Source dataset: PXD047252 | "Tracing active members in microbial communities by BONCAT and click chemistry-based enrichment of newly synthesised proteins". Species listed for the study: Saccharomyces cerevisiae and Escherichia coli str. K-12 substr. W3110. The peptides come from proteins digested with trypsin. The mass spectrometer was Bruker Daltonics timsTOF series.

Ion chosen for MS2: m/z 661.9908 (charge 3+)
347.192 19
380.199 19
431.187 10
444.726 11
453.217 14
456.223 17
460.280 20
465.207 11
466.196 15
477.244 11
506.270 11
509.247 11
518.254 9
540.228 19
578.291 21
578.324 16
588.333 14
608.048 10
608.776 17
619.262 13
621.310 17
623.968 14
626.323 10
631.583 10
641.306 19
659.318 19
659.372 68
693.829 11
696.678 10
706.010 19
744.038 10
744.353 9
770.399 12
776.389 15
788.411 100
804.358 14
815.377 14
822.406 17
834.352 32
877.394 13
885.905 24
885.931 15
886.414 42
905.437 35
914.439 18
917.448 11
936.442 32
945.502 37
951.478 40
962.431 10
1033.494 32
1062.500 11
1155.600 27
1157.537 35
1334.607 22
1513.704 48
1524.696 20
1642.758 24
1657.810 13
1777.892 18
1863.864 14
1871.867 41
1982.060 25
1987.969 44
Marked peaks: 347.192 [y3 +AEK] | 460.280 [y4 +L] | 588.333 [y5 +Q] | 659.372 [y6 +A] | 788.411 [y7 +E] | 951.478 [y8 +Y] | 465.207 [b4] | 578.291 [b5 +L] | 776.389 [b7 +PT] | 905.437 [b8 +E] | 453.217 [b8++] | 1033.494 [b9 +Q] | 1524.696 [b13] | 770.399 [y7-H2O] | 1062.500 [y9-NH3] | 477.244 [int(PEHL)]
Top candidate: TPEHLPTEQYEAQLAEK
Conf.: 0.99
PTMs: none; Molecular formula: C87H134N22O31; Theoretical neutral mass: 1982.9585 Da; Precursor error: -4.0 ppm; Explained intensity: 33%; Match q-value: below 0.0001; Organism: Escherichia coli; Precursor neutral mass: 1982.951 Da